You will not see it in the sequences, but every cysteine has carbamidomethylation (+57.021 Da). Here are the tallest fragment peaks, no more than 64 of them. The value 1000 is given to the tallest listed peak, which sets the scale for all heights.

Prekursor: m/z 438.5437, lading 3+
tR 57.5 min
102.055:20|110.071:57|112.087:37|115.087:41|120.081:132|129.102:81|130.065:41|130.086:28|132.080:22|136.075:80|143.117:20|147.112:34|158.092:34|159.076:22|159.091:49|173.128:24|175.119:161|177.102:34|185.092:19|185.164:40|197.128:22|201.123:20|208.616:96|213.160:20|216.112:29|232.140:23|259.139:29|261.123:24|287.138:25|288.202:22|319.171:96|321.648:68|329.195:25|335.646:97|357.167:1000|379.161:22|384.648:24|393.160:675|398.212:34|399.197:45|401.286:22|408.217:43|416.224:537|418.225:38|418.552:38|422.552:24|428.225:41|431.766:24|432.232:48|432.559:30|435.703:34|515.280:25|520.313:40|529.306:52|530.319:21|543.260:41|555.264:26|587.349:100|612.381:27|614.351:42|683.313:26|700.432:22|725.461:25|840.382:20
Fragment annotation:
- 112.087: imm. R-NH3
- 120.081: imm. F
- 158.092: y1-NH3
- 175.119: y1
- 177.102: a2
- 208.616: y4²⁺
- 232.140: y2
- 319.171: y3
- 398.212: y4-H2O
- 399.197: y4-NH3
- 416.224: y4
- 529.306: y5
- 555.264: y10²⁺
Best hit: GFISLNDIPSGR with a calcium ion in place of two protons (+37.947 Da); the site is not settled (90%)
From protein: M18 family aminopeptidase (Moth_0123, Q2RM77) | Location: 67-78 | Species: Moorella thermoacetica | Measured neutral mass: 1312.609 Da

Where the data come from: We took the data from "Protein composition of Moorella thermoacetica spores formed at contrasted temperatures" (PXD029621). Species sampled: Moorella thermoacetica ATCC 39073. Spores lysed by bead beating, proteins given a short SDS-PAGE migration and in-gel trypsin digestion; nanoLC C18 75-min gradient on a Q Exactive Plus, data-dependent HCD, label-free spectral counting. The sample: strain: ATCC 39073; material: spores; treatment: sporulation at 55 °C; medium: meat liver agar; extract: total spore protein extract. Protease: trypsin. MS/MS on Exactive Plus, fragmentation by HCD.